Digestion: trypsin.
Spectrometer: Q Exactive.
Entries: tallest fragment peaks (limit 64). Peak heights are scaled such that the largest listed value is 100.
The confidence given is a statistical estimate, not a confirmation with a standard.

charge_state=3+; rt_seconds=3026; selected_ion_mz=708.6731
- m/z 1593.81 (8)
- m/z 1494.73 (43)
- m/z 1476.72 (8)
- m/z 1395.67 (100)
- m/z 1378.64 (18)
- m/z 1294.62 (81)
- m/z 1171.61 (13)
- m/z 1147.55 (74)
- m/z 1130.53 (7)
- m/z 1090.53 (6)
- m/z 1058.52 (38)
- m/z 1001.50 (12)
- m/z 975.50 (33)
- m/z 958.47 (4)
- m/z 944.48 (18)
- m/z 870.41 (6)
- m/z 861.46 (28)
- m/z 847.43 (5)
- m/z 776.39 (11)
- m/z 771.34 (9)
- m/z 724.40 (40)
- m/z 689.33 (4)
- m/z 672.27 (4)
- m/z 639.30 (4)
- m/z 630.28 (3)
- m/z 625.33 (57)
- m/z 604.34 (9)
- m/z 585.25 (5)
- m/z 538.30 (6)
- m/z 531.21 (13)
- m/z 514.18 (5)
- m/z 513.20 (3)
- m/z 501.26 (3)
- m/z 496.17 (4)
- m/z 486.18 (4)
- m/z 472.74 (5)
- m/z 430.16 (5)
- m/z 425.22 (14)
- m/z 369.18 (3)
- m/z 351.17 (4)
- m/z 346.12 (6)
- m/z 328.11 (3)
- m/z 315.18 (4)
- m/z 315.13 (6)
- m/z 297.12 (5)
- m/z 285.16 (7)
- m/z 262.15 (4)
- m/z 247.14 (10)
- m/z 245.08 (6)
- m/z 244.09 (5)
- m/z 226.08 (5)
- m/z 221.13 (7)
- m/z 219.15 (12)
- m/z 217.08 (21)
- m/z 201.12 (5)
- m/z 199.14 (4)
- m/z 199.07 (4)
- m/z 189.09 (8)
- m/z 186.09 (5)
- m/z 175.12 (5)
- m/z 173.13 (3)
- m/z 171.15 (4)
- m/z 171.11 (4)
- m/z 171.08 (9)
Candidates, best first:
1. TDENAVVTFGDNHVSIYSR: 0.99
Modified residues: none | Elemental formula: C91H138N26O33 | Calculated monoisotopic mass: 2122.9920 Da | Backbone bonds with an ion: 16 of 18 | Protein: Transcription termination/antitermination protein NusA (nusA, A0A0B7GWF1) | Protein positions: 41-59 | Precursor neutral mass: 2122.997 Da | Order not fixed by the main ion series: T1-D2, N4-A5
What each peak is:
- 171.11: internal AV
- 171.15: internal VV-CO
- 173.13: internal VT-CO
- 175.12: y1
- 186.09: internal NA
- 189.09: a2
- 199.07: b2-H2O
- 199.14: internal VV
- 201.12: internal VT
- 217.08: b2
- 226.08: internal EN-H2O
- 244.09: internal EN
- 245.08: internal DE
- 262.15: y2
- 285.16: internal NAV
- 297.12: internal ENA-H2O
- 315.13: internal ENA
- 328.11: b3-H2O
- 346.12: b3
- 425.22: y3
- 430.16: internal DENA
- 513.20: b5-H2O
- 514.18: b5-NH3
- 531.21: b5
- 538.30: y4
- 625.33: y5
- 630.28: b6
- 639.30: y11-NH3++
- 689.33: y12-H2O++
- 724.40: y6
- 861.46: y7
- 958.47: y8-NH3
- 975.50: y8
- 1090.53: y9
- 1130.53: y10-NH3
- 1147.55: y10
- 1294.62: y11
- 1378.64: y12-NH3
- 1395.67: y12
- 1476.72: y13-H2O
- 1494.73: y13
- 1593.81: y14
Probably co-isolated: FVIGGPAGDTGLTGR (2+, m/z 709.38): b2 247.14, y6 604.34, y8 776.39, y9 847.43, y10 944.48, y11 1001.50, y12 1058.52, y13 1171.61